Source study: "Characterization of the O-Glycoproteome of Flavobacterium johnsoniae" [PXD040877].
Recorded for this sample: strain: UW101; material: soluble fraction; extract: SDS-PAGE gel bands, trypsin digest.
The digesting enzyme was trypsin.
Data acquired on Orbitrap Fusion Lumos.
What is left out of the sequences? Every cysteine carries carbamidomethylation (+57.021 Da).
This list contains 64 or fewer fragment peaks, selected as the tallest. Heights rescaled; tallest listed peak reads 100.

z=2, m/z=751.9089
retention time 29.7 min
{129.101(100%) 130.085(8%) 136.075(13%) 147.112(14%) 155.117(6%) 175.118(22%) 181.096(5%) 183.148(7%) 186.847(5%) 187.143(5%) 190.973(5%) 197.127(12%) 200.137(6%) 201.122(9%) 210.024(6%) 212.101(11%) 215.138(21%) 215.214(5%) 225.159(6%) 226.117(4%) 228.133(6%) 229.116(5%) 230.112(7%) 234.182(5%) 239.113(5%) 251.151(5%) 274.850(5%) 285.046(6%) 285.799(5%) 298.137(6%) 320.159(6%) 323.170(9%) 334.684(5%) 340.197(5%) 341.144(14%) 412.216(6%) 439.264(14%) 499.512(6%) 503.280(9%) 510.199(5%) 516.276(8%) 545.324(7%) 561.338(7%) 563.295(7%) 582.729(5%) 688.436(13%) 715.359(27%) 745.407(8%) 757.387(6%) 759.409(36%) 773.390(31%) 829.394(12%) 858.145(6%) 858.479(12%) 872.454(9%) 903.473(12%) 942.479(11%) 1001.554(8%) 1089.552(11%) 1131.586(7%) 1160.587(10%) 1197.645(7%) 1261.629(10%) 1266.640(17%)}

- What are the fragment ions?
  129.101 [y1-H2O] | 715.359 [y6] | 147.112 [y1] | 829.394 [y7] | 1089.552 [y9] | 942.479 [y8] | 1261.629 [y11] | 1160.587 [y10] | 503.280 [y4] | 130.085 [y1-NH3] | 561.338 [b5] | 225.159 [b2-NH3]

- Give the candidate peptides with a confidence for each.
  KITAFLNPDQVEK
Reliability: 0.99
Other possibilities: none

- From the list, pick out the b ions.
  b5.

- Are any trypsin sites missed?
  Cleavage was missed after K1, for a total of 1.